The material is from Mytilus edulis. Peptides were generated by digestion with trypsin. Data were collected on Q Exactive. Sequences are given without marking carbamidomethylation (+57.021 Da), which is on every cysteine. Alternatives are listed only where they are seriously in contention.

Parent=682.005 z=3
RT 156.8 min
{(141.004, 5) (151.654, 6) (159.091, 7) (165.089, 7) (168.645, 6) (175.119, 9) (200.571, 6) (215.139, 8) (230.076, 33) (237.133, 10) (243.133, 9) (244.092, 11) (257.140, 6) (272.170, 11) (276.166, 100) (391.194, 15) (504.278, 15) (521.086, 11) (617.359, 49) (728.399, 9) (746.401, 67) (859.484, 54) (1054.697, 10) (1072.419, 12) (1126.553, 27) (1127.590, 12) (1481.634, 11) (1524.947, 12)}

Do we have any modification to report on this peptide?
No, there is none to report.

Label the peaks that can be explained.
175.119: y1, 276.166: y2, 391.194: y3, 504.278: y4, 617.359: y5, 746.401: y6, 859.484: y7, 230.076: b2, 1072.419: b9, 728.399: y6-H2O, 215.139: int LE-CO, 243.133: int LE, 244.092: int NE, 159.091: imm(W)

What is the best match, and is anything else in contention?
* DNLNEAWNDLLELIDTR (prob. 0.99)

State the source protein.
Spectrin beta chain (MEDL_33066, A0A8S3SNE2), residues 1699 to 1715.

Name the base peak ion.
The m/z 276.166 peak is y2, meaning the last 2 residues (TR), charge 1+.

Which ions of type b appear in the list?
b2 and b9.

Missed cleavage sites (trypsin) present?
Missed cleavages: none.